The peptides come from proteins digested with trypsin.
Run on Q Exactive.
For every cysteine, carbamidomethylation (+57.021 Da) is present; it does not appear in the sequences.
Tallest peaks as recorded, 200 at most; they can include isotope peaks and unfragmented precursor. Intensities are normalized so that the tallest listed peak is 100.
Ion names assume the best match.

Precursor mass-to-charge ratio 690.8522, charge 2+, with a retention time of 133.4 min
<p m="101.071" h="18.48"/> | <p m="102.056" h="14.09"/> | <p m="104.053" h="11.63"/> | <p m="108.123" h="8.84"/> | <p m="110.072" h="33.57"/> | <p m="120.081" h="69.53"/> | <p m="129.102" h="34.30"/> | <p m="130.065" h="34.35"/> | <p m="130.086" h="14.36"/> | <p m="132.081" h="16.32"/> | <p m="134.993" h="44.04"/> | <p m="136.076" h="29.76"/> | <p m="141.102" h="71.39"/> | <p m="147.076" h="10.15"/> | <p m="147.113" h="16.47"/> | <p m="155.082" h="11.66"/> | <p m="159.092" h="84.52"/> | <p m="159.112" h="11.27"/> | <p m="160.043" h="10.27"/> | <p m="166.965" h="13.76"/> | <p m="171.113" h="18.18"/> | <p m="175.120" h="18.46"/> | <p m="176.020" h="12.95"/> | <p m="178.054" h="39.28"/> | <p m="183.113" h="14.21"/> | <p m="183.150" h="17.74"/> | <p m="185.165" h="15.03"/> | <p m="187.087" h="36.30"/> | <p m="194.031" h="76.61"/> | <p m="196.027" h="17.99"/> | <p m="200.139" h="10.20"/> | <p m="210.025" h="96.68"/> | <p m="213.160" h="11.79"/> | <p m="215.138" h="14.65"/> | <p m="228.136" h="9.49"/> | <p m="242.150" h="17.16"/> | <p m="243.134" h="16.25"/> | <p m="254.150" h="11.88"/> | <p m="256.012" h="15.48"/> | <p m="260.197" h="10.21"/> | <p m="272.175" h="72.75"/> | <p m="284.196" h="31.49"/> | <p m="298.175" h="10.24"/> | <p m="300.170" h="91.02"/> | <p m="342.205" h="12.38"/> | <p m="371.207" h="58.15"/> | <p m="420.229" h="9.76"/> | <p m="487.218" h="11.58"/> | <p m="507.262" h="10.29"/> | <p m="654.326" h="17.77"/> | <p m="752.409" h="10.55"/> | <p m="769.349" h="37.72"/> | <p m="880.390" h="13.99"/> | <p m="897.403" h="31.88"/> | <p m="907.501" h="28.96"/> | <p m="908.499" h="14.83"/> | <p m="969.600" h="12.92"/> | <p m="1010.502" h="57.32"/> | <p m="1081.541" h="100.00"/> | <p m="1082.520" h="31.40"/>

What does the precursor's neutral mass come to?
By the relation M = (m/z − 1.00728) × 2, M is 1379.690 Da.

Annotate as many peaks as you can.
y9 (1081.541) | b2 (300.170) | imm W (159.092) | a2 (272.175) | imm F (120.081) | b3 (371.207) | y8 (1010.502) | y6 (769.349) | y1-H2O (129.102) | y7 (897.403) | imm Q (101.071) | y5 (654.326) | LQ internal (242.150) | y1 (147.113) | y1-NH3 (130.086) | y7-NH3 (880.390) | y4 (507.262) | y2 (260.197) | y3 (420.229)

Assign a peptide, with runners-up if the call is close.
#1 LWALQDFSCLK: firm, 99%

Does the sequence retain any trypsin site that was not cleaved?
No missed cleavages.

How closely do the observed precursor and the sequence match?
Computed m/z 690.8527, giving -0.7 ppm error.

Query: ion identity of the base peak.
m/z 1081.541 corresponds to y9, i.e. the last 9 residues (ALQDFSCLK), charge 1+.